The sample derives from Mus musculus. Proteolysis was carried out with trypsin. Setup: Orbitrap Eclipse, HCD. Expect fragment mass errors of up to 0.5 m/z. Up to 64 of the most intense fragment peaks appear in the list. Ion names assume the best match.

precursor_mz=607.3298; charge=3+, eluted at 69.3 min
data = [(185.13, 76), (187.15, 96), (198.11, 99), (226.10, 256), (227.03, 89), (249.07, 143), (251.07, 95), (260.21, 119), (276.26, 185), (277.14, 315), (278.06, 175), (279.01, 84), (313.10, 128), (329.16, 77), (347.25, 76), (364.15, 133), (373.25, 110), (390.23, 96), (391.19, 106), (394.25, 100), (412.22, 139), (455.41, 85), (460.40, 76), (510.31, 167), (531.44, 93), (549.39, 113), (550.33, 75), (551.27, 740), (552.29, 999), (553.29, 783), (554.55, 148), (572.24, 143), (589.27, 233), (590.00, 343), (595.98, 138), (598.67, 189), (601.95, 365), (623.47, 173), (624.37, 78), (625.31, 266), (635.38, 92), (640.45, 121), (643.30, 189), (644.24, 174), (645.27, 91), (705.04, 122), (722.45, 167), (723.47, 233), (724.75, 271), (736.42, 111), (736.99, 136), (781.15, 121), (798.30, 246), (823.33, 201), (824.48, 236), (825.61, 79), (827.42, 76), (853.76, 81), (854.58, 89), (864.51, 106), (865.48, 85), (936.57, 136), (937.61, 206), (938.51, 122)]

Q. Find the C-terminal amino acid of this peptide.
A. K, that is, lysine.

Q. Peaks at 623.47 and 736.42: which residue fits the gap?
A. Subtraction gives 112.95, which matches the residue mass of leucine or isoleucine (L/I) (113.08).

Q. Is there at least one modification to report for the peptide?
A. Yes (carbamidomethylation on C5).

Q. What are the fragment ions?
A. 260.21 -> y2, 373.25 -> y3, 187.15 -> y3^2, 510.31 -> y4, 623.47 -> y5, 736.42 -> y6, 864.51 -> y7, 589.27 -> y10^2, 705.04 -> y12^2, 226.10 -> b2, 313.10 -> b3, 412.22 -> b4, 572.24 -> b5, 643.30 -> b6, 827.42 -> b8, 781.15 -> b14^2, 394.25 -> b4-H2O, 198.11 -> a2, 625.31 -> b6-H2O or y11^2, 624.37 -> y5 M+1

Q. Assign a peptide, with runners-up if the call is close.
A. PQSVC[Carbamidomethyl]APSEQLLHLIK, probability 99%

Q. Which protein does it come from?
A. Cleavage stimulation factor subunit 1 (Cstf1, Q99LC2), residues 40 to 55.

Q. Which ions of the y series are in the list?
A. y2, y3, y4, y5, y6, y7, y10 and y12.

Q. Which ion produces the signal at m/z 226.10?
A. You are looking at b2 at m/z 226.10, which corresponds to the first 2 residues (PQ), charge 1+.

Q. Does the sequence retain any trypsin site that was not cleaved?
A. No.